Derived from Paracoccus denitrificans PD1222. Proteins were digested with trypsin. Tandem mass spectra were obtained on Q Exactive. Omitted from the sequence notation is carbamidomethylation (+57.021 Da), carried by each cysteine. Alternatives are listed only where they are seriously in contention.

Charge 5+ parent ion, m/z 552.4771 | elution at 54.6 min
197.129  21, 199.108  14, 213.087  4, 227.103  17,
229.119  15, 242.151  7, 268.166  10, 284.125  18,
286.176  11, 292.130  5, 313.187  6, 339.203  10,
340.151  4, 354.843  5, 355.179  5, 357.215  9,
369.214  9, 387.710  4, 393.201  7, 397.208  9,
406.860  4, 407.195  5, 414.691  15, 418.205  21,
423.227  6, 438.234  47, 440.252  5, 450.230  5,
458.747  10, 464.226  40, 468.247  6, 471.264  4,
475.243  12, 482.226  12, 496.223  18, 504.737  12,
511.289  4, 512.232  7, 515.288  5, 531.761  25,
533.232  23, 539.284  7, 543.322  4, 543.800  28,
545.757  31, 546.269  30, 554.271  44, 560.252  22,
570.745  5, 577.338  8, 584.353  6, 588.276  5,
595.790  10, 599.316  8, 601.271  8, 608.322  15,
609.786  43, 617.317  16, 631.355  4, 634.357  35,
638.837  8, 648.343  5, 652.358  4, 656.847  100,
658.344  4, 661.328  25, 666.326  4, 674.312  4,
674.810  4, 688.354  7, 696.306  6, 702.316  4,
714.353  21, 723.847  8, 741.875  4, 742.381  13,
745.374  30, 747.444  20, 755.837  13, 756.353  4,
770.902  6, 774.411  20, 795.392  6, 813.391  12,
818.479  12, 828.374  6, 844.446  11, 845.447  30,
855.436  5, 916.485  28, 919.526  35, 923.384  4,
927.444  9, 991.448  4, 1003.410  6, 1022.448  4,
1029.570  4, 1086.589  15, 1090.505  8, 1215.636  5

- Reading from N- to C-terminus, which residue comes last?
  R, arginine.

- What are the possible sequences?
  VPVAHHDGNYQIDPEGLAALKDQDR
P(correct): 99%

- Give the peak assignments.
  197.129 (b2) | 199.108 (internal-PE-CO) | 213.087 (internal-DP) | 227.103 (internal-PE) | 229.119 (internal-ID) | 242.151 (internal-QI) | 268.166 (internal-PVA) | 284.125 (internal-PEG) | 292.130 (internal-YQ) | 313.187 (internal-GLAA) | 357.215 (internal-LKD) | 387.710 (y6++) | 397.208 (internal-PEGL) | 406.860 (b11+++) | 407.195 (b11+++ iso1) | 418.205 (y3) | 423.227 (y7++) | 438.234 (y12+++) | 450.230 (y8-NH3++) | 458.747 (y8++) | 464.226 (b9++) | 468.247 (internal-PEGLA) | 515.288 (y9++) | 533.232 (y4) | 539.284 (internal-PEGLAA) | 543.800 (y10++) | 545.757 (b10++) | 599.316 (y11-H2O++) | 601.271 (b11-NH3++) | 608.322 (y11++) | 609.786 (b11++) | 656.847 (y12++) | 661.328 (y5) | 666.326 (b12++) | 723.847 (b13++) | 770.902 (y14++) | 774.411 (y6) | 795.392 (b8-H2O) | 828.374 (b15-NH3++) | 845.447 (y7) | 916.485 (y8) | 927.444 (b9) | 1029.570 (y9) | 1086.589 (y10) | 1090.505 (b10) | 1215.636 (y11)
Looks chimeric with: FLHDNSVVGAAAWNR, charge 3, m/z 552.95; its peaks: 475.243 (y3) | 617.317 (y5) | 688.354 (y6) | 745.374 (y7) | 813.391 (b7) | 844.446 (y8)